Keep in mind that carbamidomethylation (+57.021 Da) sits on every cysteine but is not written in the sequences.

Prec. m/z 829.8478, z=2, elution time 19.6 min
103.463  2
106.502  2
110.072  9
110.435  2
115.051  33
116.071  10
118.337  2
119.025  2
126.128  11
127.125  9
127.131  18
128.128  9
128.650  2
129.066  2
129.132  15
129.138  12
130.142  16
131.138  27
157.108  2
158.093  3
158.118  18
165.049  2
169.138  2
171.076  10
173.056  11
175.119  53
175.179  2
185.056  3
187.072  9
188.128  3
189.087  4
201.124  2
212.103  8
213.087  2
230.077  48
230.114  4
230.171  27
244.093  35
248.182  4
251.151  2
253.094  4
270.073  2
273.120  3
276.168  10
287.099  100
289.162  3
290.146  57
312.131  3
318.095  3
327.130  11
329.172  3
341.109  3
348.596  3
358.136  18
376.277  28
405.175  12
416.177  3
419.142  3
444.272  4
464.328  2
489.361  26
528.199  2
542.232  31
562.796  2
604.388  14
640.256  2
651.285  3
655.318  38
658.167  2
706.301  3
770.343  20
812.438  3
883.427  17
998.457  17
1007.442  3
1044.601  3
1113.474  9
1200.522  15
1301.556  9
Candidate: (carb)-ADGATSDDLDLHDDR
Match confidence: 0.99
Precursor mass error: -0.3 ppm
Intensity explained: 63%
Cleavages seen: 14 of 14
Source protein: Tight junction protein 1 (TJP1, Q07157)
Organism: Homo sapiens
Observed mass: 1657.681 Da
Order taken from the database: none
Explained peaks:
imm(H) 110.07
b1 115.05
internal GA 129.07
y1-H2O 157.11
y1-NH3 158.09
internal TS-H2O 171.08
internal DG 173.06
y1 175.12
internal TS 189.09
internal GAT-H2O 212.10
b2 230.08
internal GAT 230.11
internal DGA 244.09
internal LH 251.15
internal HD 253.09
y2-NH3 273.12
b3 287.10
y2 290.15
internal SDD 318.10
b4 358.14
y3 405.18
internal TSDD 419.14
y4 542.23
y11++ 651.29
y5 655.32
y6 770.34
y7 883.43
y8 998.46
y9 1113.47
y10 1200.52
y11 1301.56

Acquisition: Sample species: Homo sapiens. Digestion was done with trypsin. MS/MS fragmentation: HCD.